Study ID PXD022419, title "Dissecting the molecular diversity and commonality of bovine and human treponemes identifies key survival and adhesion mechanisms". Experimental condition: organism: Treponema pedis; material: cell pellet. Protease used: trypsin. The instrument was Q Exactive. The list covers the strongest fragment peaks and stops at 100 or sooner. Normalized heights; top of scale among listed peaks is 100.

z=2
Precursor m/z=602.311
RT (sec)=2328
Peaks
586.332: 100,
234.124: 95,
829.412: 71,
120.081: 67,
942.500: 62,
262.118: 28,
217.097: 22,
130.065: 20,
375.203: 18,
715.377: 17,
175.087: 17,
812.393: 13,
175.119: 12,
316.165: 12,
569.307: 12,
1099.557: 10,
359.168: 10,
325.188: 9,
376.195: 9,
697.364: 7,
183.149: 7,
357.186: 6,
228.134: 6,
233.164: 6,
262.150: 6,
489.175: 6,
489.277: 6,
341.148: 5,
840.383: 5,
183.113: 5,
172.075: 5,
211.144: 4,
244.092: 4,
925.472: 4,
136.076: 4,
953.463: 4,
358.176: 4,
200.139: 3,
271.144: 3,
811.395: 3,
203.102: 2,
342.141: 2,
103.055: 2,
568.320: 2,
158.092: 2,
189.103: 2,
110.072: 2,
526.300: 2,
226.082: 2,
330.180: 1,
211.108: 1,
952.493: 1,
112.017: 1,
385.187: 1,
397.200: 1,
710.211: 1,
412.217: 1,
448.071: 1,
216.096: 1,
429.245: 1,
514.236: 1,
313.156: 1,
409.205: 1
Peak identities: 120.081 is imm. F, 158.092 is y1-NH3, 175.119 is y1, 183.149 is internal-PI-CO, 200.139 is internal-LN-CO, 211.144 is internal-PI, 216.096 is internal-NE-CO, 226.082 is internal-NE-H2O, 228.134 is internal-LN, 234.124 is a2, 244.092 is internal-NE, 262.118 is b2, 262.150 is y2, 325.188 is internal-PIN, 341.148 is internal-NEP, 357.186 is b3-H2O, 358.176 is b3-NH3, 359.168 is y3-NH3, 375.203 is b3, 376.195 is y3, 412.217 is internal-PINS, 489.277 is y4, 568.320 is y5-H2O, 569.307 is y5-NH3, 586.332 is y5, 697.364 is y6-H2O, 715.377 is y6, 811.395 is b7-NH3, 812.393 is y7-NH3, 829.412 is y7, 925.472 is y8-NH3, 942.500 is y8
Possible identities:
1. NFLNEPINSR 99%
Mods: none
Chemical formula: C52H82N16O17
Calculated mass: 1202.6044 Da
Share of listed intensity explained: 81%
Observed mass: 1202.607 Da
Order taken from the database: N1-F2